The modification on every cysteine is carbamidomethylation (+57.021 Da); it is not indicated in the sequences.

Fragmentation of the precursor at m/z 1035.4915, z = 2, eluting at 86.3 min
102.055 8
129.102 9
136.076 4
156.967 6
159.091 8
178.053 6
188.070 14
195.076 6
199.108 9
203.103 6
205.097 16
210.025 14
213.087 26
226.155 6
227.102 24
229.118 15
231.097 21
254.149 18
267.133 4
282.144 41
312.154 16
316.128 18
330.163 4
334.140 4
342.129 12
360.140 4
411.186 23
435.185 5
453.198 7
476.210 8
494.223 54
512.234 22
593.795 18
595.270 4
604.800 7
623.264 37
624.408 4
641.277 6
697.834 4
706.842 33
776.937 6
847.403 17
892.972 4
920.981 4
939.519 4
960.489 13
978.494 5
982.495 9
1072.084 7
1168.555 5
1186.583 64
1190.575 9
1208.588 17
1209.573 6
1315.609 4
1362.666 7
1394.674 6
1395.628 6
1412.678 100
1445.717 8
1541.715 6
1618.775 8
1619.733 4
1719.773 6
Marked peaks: 205.097 is y1 +W | 334.140 is y2 +E | 435.185 is y3 +T | 847.403 is y6 +RQQ | 960.489 is y7 +L | 1186.583 is y9 +PE | 593.795 is y9^2 | 1412.678 is y11 +PE | 706.842 is y11^2 | 1541.715 is y12 +E | 316.128 is y2-18 | 1394.674 is y11-18 | 697.834 is y11-18^2 | 282.144 is b3-17 | 411.186 is b4-17 | 512.234 is b5-17 | 641.277 is b6-17 | 1618.775 is b14-17 | 199.108 is internal EP-28 | 203.103 is internal ET-28 | 213.087 is internal ET-18 | 227.102 is internal EP | 229.118 is internal VE | 231.097 is internal ET | 312.154 is internal VET-18 | 330.163 is internal VET | 342.129 is internal ETE-18 | 360.140 is internal ETE | 453.198 is internal EPEP | 102.055 is imm. E | 159.091 is imm. W
Candidate sequences:
1. QAVETEPEPELRQQTEW	firm
PTMs: none
Elemental formula: C89H136N24O33
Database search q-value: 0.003
Taxon: Homo sapiens
Measured neutral mass: 2068.968 Da
Stretches of unproven order: Q1-T5, P7-E8, P9-E10, R12-Q14

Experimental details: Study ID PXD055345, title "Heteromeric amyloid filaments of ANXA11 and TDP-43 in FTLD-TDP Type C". The sample originates from Homo sapiens. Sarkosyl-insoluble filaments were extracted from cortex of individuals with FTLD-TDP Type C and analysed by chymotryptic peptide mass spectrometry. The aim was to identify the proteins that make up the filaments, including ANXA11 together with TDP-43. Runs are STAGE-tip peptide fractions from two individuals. The sample: material: prefrontal cortex, sarkosyl-insoluble filament extract; clinical group: FTLD-TDP type C; extract: sarkosyl-insoluble, chymotrypsin digest; fraction: 1. Proteolysis: chymotrypsin. Instrument: Q Exactive Plus, HCD.